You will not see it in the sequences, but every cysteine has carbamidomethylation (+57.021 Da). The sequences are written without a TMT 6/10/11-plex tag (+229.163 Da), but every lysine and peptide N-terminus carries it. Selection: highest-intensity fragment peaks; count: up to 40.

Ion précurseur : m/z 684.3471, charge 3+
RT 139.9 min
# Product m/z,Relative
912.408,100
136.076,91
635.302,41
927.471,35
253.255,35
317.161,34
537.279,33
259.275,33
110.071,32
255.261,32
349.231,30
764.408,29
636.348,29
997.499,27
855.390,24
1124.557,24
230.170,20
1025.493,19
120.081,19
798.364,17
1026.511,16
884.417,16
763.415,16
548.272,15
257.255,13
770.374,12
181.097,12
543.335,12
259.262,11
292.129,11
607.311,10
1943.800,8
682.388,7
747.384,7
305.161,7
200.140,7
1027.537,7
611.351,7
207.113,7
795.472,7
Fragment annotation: 537.279 -> y5 | 636.348 -> y6 | 764.408 -> y7 | 927.471 -> y8 | 548.272 -> b3 | 635.302 -> b4 | 798.364 -> b5 | 855.390 -> b6 | 912.408 -> b7 | 1025.493 -> b8 | 1124.557 -> b9 | 305.161 -> y2-NH3 | 747.384 -> y7-NH3 | 607.311 -> a4 | 770.374 -> a5 | 884.417 -> a7 | 997.499 -> a8 | 292.129 -> int(YQ) | 120.081 -> Imm-F | 136.076 -> Imm-Y | 230.170 -> whole tag
Proposed peptides:
* GTCSYGGIVYQVGASFR 0.99
Modifications: only the fixed ones
Calculated mass: 2050.0145 Da
Mass error: +2.4 ppm
Share of listed intensity explained: 64%
Backbone bonds with an ion: 10 of 16
Protein match: VWFC domain-containing protein (MGAL_10B074676, A0A8B6EZH8)
Position in protein: 157-173
Neutral mass: 2050.019 Da
Order not fixed by the main ion series: G1-C3, G13-R17
Likely interfering peptide: VVDYGWPAHLAPPLER, 3+, precursor 683.71. Ions: 543.335 -> b3 | 611.351 -> y5 | 682.388 -> y6 | 763.415 -> b5 | 795.472 -> y7

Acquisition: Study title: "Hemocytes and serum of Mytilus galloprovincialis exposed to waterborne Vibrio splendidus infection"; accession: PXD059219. Sample from Mytilus galloprovincialis. Experimental condition: run type: fraction series; material: hemocytes; tmt mix: 5 control and 5 Vibrio splendidus infected pools; fraction: high pH fraction 6. Digestion: trypsin. Acquisition was done on LTQ Orbitrap Elite.